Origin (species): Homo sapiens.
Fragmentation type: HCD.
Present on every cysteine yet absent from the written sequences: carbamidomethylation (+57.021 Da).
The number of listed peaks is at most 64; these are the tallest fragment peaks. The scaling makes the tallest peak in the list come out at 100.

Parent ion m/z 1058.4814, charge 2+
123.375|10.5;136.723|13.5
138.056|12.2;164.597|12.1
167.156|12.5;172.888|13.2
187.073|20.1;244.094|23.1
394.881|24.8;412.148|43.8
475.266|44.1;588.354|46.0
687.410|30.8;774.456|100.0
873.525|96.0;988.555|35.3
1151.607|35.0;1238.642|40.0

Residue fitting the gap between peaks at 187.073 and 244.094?
Gap: 57.021 | Match: glycine (G) | Residue mass: 57.021

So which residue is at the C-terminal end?
That is arginine (R).

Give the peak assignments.
b2 (187.073) | b3 (244.094) | b5-H2O (412.148) | y4 (475.266) | y5 (588.354) | y6 (687.410) | y7 (774.456) | y8 (873.525) | y9 (988.555) | y10 (1151.607) | y11 (1238.642)

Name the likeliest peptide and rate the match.
EGGGEMDTTSYDVSVLNSVR
Posterior probability: 99%

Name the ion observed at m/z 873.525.
For m/z 873.525, the assignment is y8: the last 8 residues (VSVLNSVR), charge 1+.

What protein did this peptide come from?
Cadherin-5 (CDH5, P33151), residues 648 to 667.

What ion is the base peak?
The ion at m/z 774.456 is y7, corresponding to the last 7 residues (SVLNSVR), charge 1+.